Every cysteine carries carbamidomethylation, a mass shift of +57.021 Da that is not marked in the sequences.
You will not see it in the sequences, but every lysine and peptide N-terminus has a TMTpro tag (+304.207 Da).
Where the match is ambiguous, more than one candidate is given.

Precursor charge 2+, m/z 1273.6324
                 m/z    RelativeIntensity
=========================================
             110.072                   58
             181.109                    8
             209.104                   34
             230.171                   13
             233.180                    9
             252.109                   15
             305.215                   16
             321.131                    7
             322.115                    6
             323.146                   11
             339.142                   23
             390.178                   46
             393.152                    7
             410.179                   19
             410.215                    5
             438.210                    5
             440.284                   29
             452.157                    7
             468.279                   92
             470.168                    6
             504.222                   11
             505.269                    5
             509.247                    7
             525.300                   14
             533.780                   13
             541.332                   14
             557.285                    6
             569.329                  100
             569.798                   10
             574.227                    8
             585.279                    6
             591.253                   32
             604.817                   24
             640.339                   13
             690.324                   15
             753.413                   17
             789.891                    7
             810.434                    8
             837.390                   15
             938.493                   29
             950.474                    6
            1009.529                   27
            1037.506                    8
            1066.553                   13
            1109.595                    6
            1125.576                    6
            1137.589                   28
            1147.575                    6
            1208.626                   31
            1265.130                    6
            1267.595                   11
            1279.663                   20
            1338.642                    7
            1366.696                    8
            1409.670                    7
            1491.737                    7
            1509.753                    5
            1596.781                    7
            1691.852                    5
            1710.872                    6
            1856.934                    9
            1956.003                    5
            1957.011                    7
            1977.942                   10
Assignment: YTPSGQAGAAASE[Methyl]SLFVSNHAY 0.90
Modifications: methylation on E13
Chemical formula: C107[13C]7H169N27[15N]2O37
Matched intensity: 83%
Precursor neutral mass: 2545.250 Da
Peak identities:
* 110.072 = immonium H
* 181.109 = HA-CO internal
* 209.104 = HA internal
* 252.109 = NH internal
* 305.215 = intact tag
* 321.131 = SNH-H2O internal
* 323.146 = NHA internal
* 339.142 = SNH internal
* 390.178 = y3
* 410.179 = SNHA internal
* 438.210 = VSNH internal
* 440.284 = a1
* 468.279 = b1
* 504.222 = y4
* 541.332 = a2
* 569.329 = b2
* 574.227 = y5-NH3
* 591.253 = y5
* 690.324 = y6
* 753.413 = b4
* 810.434 = b5
* 837.390 = y7
* 938.493 = b6
* 950.474 = y8
* 1009.529 = b7
* 1037.506 = y9
* 1066.553 = b8
* 1109.595 = a9
* 1137.589 = b9
* 1147.575 = b20(2+)
* 1208.626 = b10
* 1267.595 = y11
* 1279.663 = b11
* 1338.642 = y12
* 1366.696 = b12
* 1409.670 = y13
* 1491.737 = b13-H2O
* 1509.753 = b13
* 1596.781 = b14
* 1691.852 = b15-H2O
* 1856.934 = b16
* 1956.003 = b17
* 1957.011 = b17 iso1
* 1977.942 = y20

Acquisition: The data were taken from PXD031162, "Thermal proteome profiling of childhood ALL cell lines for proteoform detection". This sample is of Homo sapiens origin. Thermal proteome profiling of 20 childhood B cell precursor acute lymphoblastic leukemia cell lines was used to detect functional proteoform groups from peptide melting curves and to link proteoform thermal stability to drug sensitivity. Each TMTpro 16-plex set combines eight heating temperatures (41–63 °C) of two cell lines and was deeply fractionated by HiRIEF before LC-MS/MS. Sample conditions: material: cells; health: childhood B cell precursor acute lymphoblastic leukemia; extract: soluble protein after heat treatment; fraction: 55. The proteins underwent trypsin digestion. Instrument: Q Exactive HF (fragmentation by HCD).